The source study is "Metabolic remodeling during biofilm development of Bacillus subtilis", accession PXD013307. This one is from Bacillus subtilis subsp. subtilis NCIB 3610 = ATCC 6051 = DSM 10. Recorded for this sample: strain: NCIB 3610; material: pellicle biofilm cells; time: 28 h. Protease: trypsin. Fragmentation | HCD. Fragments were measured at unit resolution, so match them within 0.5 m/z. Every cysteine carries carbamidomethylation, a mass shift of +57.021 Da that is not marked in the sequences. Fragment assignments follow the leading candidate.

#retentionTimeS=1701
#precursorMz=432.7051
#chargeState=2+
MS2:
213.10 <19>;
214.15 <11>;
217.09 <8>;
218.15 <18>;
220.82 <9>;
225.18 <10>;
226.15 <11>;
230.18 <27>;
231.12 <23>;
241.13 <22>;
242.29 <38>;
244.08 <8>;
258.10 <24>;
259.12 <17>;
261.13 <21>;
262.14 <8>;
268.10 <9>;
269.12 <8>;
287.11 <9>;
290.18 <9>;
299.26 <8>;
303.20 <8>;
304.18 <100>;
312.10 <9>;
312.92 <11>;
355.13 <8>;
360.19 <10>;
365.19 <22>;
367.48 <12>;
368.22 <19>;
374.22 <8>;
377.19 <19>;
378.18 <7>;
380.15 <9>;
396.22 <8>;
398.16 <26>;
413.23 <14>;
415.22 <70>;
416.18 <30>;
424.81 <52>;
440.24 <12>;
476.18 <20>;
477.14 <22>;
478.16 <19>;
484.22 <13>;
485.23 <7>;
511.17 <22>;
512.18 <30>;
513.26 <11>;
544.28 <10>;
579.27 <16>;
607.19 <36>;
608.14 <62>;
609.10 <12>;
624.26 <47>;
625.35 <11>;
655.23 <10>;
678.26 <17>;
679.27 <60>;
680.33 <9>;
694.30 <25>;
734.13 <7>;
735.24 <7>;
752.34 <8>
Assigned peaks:
m/z 230.18: a2
m/z 258.10: b2
m/z 290.18: y2
m/z 304.18: y5(2+)
m/z 377.19: y3
m/z 378.18: y3 iso1
m/z 476.18: y4
m/z 607.19: y5
m/z 678.26: y6
Interpretation: WAMVSDR
Match confidence: 98%
PTMs: none
Monoisotopic mass: 863.3960 Da
Matched intensity: 21%
Bonds covered: 5 of 6
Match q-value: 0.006
Species: Bacillus subtilis
Precursor neutral mass: 863.396 Da
Residues whose order the peaks leave open: D6-R7